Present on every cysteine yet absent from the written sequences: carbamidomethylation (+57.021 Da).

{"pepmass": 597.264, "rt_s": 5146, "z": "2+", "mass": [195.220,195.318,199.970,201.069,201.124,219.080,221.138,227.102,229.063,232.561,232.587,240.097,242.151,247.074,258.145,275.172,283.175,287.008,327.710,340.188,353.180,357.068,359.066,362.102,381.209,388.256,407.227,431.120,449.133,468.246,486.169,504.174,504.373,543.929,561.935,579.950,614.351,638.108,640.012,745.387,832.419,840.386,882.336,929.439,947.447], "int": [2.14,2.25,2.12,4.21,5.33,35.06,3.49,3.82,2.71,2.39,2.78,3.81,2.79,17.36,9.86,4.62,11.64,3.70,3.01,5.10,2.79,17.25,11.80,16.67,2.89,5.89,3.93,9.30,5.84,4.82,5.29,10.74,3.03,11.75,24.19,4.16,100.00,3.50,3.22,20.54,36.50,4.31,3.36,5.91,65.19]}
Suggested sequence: N[Deamidated]MDSMPELQK
Match confidence: 99%
Runners-up: -
Modified residues: deamidation on N1 | Elemental formula: C48H80N12O19S2 | Calculated monoisotopic mass: 1192.5104 Da | Share of listed intensity explained: 69% | Backbone bonds with an ion: 6 of 9 | Protein match: Regulator of nonsense transcripts 1 (UPF1, Q92900) | Position in protein: 578-587 | Neutral mass: 1192.513 Da | Residues the ladder does not order: N1-M2, P6-E7, Q9-K10
Identified fragments: 275.17 [y2]; 388.26 [y3]; 614.35 [y5]; 745.39 [y6]; 832.42 [y7]; 947.45 [y8]; 247.07 [b2]; 362.10 [b3]; 449.13 [b4]; 258.15 [y2-NH3]; 929.44 [y8-H2O]; 229.06 [b2-H2O]; 431.12 [b4-H2O]; 219.08 [a2]; 227.10 [internal PE]; 242.15 [internal LQ]; 340.19 [internal PEL]; 468.25 [internal PELQ]

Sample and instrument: Sample organism: Homo sapiens. Sample details: run type: fraction series; material: cell lysate tryptic digest; method: 2D SCX-RP UHPLC-MS/MS, long gradients; fraction: SCX 5 mM salt step. Enzyme: trypsin. Note that fragmentation was by HCD.